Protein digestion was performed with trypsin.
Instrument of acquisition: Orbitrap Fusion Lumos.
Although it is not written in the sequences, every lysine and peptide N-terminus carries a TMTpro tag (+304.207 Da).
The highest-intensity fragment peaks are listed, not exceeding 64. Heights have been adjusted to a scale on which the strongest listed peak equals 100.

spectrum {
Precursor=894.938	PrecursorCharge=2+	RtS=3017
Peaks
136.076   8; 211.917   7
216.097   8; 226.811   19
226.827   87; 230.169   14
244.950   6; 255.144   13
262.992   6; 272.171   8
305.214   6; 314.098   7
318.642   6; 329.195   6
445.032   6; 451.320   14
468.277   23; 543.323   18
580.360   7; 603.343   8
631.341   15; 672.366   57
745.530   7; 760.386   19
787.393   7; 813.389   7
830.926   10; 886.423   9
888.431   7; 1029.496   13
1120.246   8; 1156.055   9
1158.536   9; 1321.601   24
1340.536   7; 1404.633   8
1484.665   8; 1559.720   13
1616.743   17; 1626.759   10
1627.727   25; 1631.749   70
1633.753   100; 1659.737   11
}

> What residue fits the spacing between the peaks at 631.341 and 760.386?
Observed difference: 129.045. Matching residue: glutamate (E). Residue mass: 129.043.

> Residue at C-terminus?
R, arginine.

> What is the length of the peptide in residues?
Residue count: 12.

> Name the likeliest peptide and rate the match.
1. YYEQNDESALPR 99%

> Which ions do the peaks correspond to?
mz,ion
136.08,immonium Y
255.14,y2-NH3
272.17,y2
305.21,cleaved tag
468.28,b1
543.32,y5
603.34,a2
631.34,b2
672.37,y6
760.39,b3
787.39,y7
886.42,precursor-NH3++
1029.50,y9
1158.54,y10
1321.60,y11
1404.63,b9

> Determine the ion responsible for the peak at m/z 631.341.
The peak at m/z 631.341 comes from b2, that is, the first 2 residues (YY), charge 1+.

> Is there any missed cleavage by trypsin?
None were missed.

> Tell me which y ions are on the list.
y2, y5, y6, y7, y9, y10 and y11.